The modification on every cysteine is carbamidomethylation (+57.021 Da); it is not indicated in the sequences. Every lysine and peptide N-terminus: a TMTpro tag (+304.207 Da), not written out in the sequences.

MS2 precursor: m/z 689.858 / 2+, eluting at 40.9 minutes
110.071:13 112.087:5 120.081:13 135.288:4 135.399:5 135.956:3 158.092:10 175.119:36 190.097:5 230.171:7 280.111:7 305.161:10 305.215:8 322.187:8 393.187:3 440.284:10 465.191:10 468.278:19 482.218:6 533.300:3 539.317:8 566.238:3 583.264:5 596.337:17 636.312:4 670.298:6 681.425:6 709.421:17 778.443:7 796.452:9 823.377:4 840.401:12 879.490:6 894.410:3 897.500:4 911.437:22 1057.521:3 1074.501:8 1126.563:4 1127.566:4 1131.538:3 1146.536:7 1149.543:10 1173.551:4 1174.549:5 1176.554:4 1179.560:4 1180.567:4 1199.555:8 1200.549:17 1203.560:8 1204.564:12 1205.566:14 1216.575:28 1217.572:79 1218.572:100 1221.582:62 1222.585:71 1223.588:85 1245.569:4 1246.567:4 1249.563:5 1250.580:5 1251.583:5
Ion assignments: {"175.12": "y1 +R", "322.19": "y2 +F", "482.22": "y3 +C", "583.26": "y4 +T", "670.30": "y5 +S", "840.40": "y7 +GL", "911.44": "y8 +A", "468.28": "b1 +Y", "539.32": "b2 +A", "596.34": "b3 +G", "709.42": "b4 +L", "796.45": "b5 +S", "897.50": "b6 +T", "1057.52": "b7 +C", "158.09": "y1-17", "305.16": "y2-17", "465.19": "y3-17", "566.24": "y4-17", "823.38": "y7-17", "894.41": "y8-17", "778.44": "b5-18", "879.49": "b6-18", "440.28": "a1", "681.43": "a4", "112.09": "R-17 immonium", "120.08": "F immonium", "305.22": "whole tag"}
Sequence: YAGLSTCFR
Posterior probability: 99%
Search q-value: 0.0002 | From protein: Serine--tRNA ligase, cytoplasmic (SARS1, P49591) | Taxon: Homo sapiens

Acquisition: Sample species: Homo sapiens. The sample: material: cells. The proteins had been digested by trypsin. Fragmentation: HCD.